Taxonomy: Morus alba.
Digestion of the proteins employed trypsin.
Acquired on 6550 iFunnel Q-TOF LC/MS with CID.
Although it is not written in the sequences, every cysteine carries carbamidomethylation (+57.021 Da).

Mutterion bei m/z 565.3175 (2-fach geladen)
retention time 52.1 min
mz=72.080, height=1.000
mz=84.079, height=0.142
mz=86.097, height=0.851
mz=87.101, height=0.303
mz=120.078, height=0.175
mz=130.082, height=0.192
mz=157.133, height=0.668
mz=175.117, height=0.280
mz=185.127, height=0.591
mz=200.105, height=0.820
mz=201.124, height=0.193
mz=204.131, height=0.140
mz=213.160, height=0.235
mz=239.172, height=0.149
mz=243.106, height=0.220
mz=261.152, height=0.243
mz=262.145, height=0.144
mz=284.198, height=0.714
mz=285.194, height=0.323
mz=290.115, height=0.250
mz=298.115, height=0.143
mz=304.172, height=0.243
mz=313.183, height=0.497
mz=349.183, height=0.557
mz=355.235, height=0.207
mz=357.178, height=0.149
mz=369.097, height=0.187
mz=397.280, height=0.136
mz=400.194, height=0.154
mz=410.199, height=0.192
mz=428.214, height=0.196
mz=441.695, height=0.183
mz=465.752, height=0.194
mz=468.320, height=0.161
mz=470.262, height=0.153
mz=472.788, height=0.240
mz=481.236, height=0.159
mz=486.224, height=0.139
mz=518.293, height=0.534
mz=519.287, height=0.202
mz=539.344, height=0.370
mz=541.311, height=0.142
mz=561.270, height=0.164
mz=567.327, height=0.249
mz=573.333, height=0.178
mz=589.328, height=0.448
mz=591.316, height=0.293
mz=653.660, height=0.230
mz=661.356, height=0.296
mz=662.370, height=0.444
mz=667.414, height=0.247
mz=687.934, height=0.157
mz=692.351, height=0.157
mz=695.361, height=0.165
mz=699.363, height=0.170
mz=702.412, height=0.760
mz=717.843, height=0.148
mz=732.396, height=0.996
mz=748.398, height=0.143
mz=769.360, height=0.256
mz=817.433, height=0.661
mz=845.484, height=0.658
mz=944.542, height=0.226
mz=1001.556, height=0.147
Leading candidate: AGALDLASGIGGK
Est. probability: 99%
Other contenders: none in contention
Modifications: none; Formula: C48H84N14O17; Precursor error: +5.8 ppm; Backbone bonds with an ion: 9 of 12
Interpreted peaks: 86.097: Imm-L/I, 200.105: b3, 204.131: y2, 261.152: y3, 313.183: b4, 410.199: b5-H2O, 428.214: b5, 518.293: y6, 589.328: y7, 699.363: b8, 702.412: y8, 817.433: y9, 1001.556: y11
Probably mixed in: ALVIAAQLSSR, 2+, precursor 564.84. Ions: 175.117: y1, 185.127: b2, 349.183: y3, 397.280: b4, 661.356: y6, 667.414: b7, 732.396: y7, 845.484: y8, 944.542: y9